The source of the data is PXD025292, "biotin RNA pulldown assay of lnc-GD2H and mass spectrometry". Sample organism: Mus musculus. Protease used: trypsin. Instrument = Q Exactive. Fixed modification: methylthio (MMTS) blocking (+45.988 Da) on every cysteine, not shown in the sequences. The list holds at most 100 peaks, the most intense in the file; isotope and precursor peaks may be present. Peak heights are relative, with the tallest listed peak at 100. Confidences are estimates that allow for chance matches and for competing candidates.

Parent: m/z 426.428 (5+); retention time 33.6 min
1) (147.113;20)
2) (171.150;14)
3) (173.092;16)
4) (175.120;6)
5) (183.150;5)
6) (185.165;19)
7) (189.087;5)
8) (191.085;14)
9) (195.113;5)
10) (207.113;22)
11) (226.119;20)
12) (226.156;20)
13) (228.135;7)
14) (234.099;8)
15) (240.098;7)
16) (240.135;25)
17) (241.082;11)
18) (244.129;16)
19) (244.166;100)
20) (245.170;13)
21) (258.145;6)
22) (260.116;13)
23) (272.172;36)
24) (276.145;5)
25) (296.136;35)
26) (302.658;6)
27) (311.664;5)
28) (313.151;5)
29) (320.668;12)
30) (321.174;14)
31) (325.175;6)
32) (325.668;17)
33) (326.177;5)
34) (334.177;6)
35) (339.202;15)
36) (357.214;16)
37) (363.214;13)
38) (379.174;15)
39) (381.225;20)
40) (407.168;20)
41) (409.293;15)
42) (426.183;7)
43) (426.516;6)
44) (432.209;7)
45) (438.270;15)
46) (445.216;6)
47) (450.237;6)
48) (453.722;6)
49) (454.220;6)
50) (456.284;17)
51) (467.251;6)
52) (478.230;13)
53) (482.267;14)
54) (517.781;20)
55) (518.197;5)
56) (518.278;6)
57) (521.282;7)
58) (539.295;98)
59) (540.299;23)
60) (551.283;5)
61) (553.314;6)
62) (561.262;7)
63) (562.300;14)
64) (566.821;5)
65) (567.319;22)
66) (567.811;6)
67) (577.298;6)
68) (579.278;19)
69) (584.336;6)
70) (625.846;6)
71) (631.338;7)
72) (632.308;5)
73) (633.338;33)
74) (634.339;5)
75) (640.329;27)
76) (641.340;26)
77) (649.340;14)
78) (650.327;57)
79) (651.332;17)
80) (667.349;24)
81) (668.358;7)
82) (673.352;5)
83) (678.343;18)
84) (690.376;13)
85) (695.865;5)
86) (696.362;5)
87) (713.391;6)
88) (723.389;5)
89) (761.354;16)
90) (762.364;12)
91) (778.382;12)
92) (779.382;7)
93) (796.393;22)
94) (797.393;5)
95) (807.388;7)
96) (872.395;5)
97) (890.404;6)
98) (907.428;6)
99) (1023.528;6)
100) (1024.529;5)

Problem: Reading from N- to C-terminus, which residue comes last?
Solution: K (lysine).

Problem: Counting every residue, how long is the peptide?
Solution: It has 19 residues.

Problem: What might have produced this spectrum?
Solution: ATDKSFVEKVVQEQGTHPK (prob. 99%)

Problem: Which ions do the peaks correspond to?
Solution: y1 147.113 | b2 173.092 | y2-H2O 226.156 | y2 244.166 | y2 13C 245.170 | GTH internal 296.136 | y6-H2O^2 325.175 | y6-NH3^2 325.668 | y6^2 334.177 | VEK-H2O internal 339.202 | VEK internal 357.214 | y3-H2O 363.214 | y3 381.225 | TDKS internal 432.209 | y8-H2O^2 453.722 | y8-NH3^2 454.220 | VEKV internal 456.284 | DKSF internal 478.230 | y4 482.267 | y5-H2O 521.282 | y5 539.295 | y5 13C 540.299 | y11^2 625.846 | b6-H2O 632.308 | y6-H2O 649.340 | b6 650.327 | b6 13C 651.332 | y6 667.349 | y6 13C 668.358 | y12^2 690.376 | y7-H2O 778.382 | y7-H2O 13C 779.382 | y7 796.393 | y7 13C 797.393 | y8-NH3 907.428 | y9 1023.528 | y9 13C 1024.529